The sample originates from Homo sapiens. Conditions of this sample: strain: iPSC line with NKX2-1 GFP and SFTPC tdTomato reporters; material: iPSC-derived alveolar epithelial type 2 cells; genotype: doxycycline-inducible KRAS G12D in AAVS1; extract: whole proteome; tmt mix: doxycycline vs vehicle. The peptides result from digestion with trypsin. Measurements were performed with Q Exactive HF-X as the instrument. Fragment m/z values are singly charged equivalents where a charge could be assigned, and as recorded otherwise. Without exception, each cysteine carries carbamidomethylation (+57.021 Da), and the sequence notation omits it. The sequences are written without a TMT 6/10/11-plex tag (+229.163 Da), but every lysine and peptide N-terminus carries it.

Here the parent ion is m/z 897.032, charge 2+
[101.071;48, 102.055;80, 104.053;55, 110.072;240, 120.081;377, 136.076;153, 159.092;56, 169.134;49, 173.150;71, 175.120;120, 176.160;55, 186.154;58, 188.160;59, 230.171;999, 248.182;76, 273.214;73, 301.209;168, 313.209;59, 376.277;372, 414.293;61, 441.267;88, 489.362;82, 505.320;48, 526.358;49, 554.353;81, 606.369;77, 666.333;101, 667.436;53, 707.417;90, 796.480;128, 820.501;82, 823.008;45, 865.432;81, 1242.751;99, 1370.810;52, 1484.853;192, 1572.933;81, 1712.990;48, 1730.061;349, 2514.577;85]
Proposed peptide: AYSDQAIVNLLK
How sure: high, 99%
Modified residues: only the fixed ones
Calculated monoisotopic mass: 1792.0500 Da
Intensity explained: 40%
Backbone bonds with an ion: 5 of 11
Species: Homo sapiens
Precursor neutral mass: 1792.049 Da
Peak identities:
101.071,imm(Q)
136.076,imm(Y)
230.171,cleaved tag
273.214,a1
301.209,b1
376.277,y1
489.362,y2
666.333,b4
865.432,b6